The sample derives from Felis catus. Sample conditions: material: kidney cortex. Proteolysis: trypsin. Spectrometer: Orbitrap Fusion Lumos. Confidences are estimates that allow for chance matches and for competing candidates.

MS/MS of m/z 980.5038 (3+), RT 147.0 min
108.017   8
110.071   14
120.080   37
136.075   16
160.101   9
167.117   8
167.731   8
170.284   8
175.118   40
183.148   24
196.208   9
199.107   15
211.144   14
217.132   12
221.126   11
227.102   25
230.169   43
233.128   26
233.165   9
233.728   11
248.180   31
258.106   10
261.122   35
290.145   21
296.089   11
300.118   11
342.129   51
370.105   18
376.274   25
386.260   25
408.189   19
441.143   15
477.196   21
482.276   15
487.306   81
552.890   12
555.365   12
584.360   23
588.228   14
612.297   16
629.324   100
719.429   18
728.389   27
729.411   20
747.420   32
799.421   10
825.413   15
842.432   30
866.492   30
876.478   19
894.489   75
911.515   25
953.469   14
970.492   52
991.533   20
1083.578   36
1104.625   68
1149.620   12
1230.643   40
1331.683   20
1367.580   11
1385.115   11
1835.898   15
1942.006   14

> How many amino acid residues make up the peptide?
22 amino acid residues.

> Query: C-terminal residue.
R, arginine.

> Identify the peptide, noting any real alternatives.
EK[TMT6plex]PYFPIPEDYTFIQNVPLEDR
Conf.: 0.99

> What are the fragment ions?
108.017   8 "unknown"
110.071   14 "unknown"
120.080   37 "imm F"
136.075   16 "imm Y"
160.101   9 "unknown"
167.117   8 "unknown"
167.731   8 "unknown"
170.284   8 "unknown"
175.118   40 "y1"
183.148   24 "int. PI-CO"
196.208   9 "unknown"
199.107   15 "int. PE-CO"
211.144   14 "int. PI"
217.132   12 "unknown"
221.126   11 "unknown"
227.102   25 "int. PE"
230.169   43 "whole tag"
233.128   26 "int. PY-CO"
233.165   9 "unknown"
233.728   11 "unknown"
248.180   31 "unknown"
258.106   10 "unknown"
261.122   35 "int. PY"
290.145   21 "y2"
296.089   11 "unknown"
300.118   11 "unknown"
342.129   51 "int. PED"
370.105   18 "unknown"
376.274   25 "unknown"
386.260   25 "unknown"
408.189   19 "int. PYF"
441.143   15 "unknown"
477.196   21 "unknown"
482.276   15 "unknown"
487.306   81 "b2"
552.890   12 "unknown"
555.365   12 "unknown"
584.360   23 "b3"
588.228   14 "unknown"
612.297   16 "y5-NH3"
629.324   100 "y5"
719.429   18 "a4"
728.389   27 "y6"
729.411   20 "b4-H2O"
747.420   32 "b4"
799.421   10 "unknown"
825.413   15 "y7-NH3"
842.432   30 "y7"
866.492   30 "a5"
876.478   19 "b5-H2O"
894.489   75 "b5"
911.515   25 "unknown"
953.469   14 "y8-NH3"
970.492   52 "y8"
991.533   20 "b6"
1083.578   36 "y9"
1104.625   68 "b7"
1149.620   12 "unknown"
1230.643   40 "y10"
1331.683   20 "y11"
1367.580   11 "unknown"
1385.115   11 "unknown"
1835.898   15 "unknown"
1942.006   14 "unknown"

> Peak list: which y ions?
y1, y2, y5, y6, y7, y8, y9, y10 and y11.